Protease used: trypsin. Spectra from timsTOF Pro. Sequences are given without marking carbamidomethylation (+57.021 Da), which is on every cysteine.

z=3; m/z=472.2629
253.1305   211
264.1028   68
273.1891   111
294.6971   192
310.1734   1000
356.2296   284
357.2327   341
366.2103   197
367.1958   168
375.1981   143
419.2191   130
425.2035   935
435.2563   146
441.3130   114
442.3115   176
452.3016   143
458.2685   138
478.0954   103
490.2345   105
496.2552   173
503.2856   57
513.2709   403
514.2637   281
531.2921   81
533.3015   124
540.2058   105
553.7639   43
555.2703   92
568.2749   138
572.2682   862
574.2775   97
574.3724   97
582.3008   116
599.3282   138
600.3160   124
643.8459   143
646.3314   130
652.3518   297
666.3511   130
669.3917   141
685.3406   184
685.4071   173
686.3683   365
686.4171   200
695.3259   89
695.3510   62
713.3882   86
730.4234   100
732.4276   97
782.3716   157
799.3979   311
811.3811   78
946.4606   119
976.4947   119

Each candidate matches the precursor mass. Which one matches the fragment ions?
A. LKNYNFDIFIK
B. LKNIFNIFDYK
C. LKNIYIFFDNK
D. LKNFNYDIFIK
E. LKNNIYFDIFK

LKNIFNIFDYK, option B.

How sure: 0.99
Matched peaks: {"310.1734": "y2", "356.2296": "b3", "425.2035": "y3", "572.2682": "y4", "713.3882": "b6-17", "730.4234": "b6", "782.3716": "y6-17", "799.3979": "y6", "946.4606": "y7"}